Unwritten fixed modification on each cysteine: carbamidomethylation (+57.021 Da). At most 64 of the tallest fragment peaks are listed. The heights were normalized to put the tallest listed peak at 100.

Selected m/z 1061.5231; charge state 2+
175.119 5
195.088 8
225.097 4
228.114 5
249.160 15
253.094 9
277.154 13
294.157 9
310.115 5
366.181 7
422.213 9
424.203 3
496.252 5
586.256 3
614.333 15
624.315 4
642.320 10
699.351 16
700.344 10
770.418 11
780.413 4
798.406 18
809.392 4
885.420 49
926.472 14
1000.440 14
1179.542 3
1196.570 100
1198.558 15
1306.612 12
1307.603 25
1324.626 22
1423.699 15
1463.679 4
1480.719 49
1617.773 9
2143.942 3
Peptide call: YLLDHGVQPVDFNQYGTR, 0.99
Modifications: none
Elemental formula: C96H140N26O29
Error: +1.7 ppm
Share of listed intensity explained: 91%
Bonds covered: 11 of 17
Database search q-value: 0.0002
Measured neutral mass: 2121.032 Da
Residues the ladder does not order: Y1-L2, L3-D4, P9-V10, F12-N13, Y15-T17
Marked peaks:
  175.119 y1
  195.088 internal HG
  225.097 internal DH-CO
  249.160 a2
  253.094 internal DH
  277.154 b2
  294.157 internal HGV
  310.115 internal DHG
  422.213 internal HGVQ
  496.252 y4
  614.333 a5
  624.315 y5
  642.320 b5
  699.351 b6
  770.418 a7
  780.413 b7-H2O
  798.406 b7
  809.392 y14++
  885.420 y7
  926.472 b8
  1000.440 y8
  1179.542 y10-NH3
  1196.570 y10
  1306.612 y11-H2O
  1307.603 y11-NH3
  1324.626 y11
  1423.699 y12
  1463.679 y13-NH3
  1480.719 y13
  1617.773 y14

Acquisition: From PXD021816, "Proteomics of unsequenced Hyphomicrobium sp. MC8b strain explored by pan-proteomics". The sample analysed here came from Hyphomicrobium sp. MC8b. Sample details: strain: MC8b; material: cells; medium: mineral minimal medium; time: exponential phase; genome: PRJEB40967. Enzyme: trypsin. Measurements were performed with Q Exactive HF as the instrument.